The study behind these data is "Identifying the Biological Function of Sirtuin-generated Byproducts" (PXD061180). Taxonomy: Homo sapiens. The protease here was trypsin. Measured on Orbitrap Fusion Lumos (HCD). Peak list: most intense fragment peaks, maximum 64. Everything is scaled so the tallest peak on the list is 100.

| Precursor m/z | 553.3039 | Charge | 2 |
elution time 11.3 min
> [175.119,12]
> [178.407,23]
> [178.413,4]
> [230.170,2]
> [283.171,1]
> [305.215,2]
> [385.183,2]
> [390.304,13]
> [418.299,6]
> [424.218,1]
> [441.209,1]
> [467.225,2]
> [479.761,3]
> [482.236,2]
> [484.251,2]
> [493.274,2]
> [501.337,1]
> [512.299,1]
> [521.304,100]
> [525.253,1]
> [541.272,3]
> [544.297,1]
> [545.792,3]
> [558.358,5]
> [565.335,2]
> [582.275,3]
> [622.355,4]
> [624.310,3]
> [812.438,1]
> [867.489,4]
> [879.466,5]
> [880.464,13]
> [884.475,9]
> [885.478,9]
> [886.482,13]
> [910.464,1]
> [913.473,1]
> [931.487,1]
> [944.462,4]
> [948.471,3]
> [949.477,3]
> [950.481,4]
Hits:
#1 [TMTpro]-IM[Oxidation]GPPDR (55%)
#2 anything else (45%)
Measured neutral mass: 1104.593 Da
Matched peaks:
175.119: y1
484.251: y4
541.272: y5
418.299: b1
565.335: b2
622.355: b3
931.487: b6
467.225: y4-NH3
624.310: y6-CH4SO
501.337: b2-CH4SO
558.358: b3-CH4SO
867.489: b6-CH4SO
913.473: b6-H2O
390.304: a1
521.304: prec-CH4SO++
544.297: prec-H2O++
305.215: cleaved tag